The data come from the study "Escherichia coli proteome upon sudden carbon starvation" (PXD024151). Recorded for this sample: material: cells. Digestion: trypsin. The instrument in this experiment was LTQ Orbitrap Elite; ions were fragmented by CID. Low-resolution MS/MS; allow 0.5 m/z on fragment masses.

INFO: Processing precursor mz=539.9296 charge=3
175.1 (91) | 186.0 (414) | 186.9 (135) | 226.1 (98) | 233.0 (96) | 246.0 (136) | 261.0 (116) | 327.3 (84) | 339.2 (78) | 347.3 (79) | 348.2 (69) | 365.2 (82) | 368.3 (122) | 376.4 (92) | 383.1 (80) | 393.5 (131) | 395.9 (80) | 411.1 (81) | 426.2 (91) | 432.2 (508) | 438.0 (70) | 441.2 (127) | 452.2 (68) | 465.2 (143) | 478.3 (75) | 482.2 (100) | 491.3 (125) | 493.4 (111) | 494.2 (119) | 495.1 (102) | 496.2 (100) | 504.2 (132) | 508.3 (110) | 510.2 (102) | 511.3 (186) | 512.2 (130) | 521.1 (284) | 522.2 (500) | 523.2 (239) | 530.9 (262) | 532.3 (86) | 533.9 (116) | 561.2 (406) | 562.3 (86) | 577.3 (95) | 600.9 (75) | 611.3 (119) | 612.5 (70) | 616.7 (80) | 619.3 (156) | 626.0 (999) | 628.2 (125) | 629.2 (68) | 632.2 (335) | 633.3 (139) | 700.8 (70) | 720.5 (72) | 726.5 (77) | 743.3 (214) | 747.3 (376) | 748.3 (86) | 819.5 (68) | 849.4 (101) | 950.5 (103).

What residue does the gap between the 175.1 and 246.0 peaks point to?
Observed difference: 70.9. Matching residue: alanine (A). Residue mass: 71.0.

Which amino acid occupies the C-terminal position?
R (arginine).

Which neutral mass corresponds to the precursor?
First m/z − 1.00728, then × 3: 1616.767 Da.

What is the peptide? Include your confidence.
[Gln->pyro-Glu]-QAGKPYDKDAEWAR
Reliability: 0.99

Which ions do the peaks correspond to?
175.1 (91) y1+ | 186.0 (414) unknown | 186.9 (135) unknown | 226.1 (98) unknown | 233.0 (96) unknown | 246.0 (136) y2+ | 261.0 (116) unknown | 327.3 (84) unknown | 339.2 (78) unknown | 347.3 (79) unknown | 348.2 (69) unknown | 365.2 (82) unknown | 368.3 (122) b4+ | 376.4 (92) unknown | 383.1 (80) unknown | 393.5 (131) unknown | 395.9 (80) unknown | 411.1 (81) unknown | 426.2 (91) unknown | 432.2 (508) y3+ | 438.0 (70) y7++ | 441.2 (127) unknown | 452.2 (68) unknown | 465.2 (143) b5+ | 478.3 (75) unknown | 482.2 (100) unknown | 491.3 (125) unknown | 493.4 (111) unknown | 494.2 (119) b9++ | 495.1 (102) unknown | 496.2 (100) unknown | 504.2 (132) unknown | 508.3 (110) unknown | 510.2 (102) unknown | 511.3 (186) unknown | 512.2 (130) unknown | 521.1 (284) unknown | 522.2 (500) unknown | 523.2 (239) unknown | 530.9 (262) unknown | 532.3 (86) unknown | 533.9 (116) parent-H2O+++ | 561.2 (406) y4+ | 562.3 (86) y4+ iso1 | 577.3 (95) y9++ | 600.9 (75) unknown | 611.3 (119) unknown | 612.5 (70) unknown | 616.7 (80) y10-H2O++ | 619.3 (156) unknown | 626.0 (999) y10++ | 628.2 (125) b6+ | 629.2 (68) b6+ iso1 | 632.2 (335) y5+ | 633.3 (139) y5+ iso1 | 700.8 (70) unknown | 720.5 (72) unknown | 726.5 (77) unknown | 743.3 (214) b7+ | 747.3 (376) y6+ | 748.3 (86) y6+ iso1 | 819.5 (68) unknown | 849.4 (101) unknown | 950.5 (103) unknown.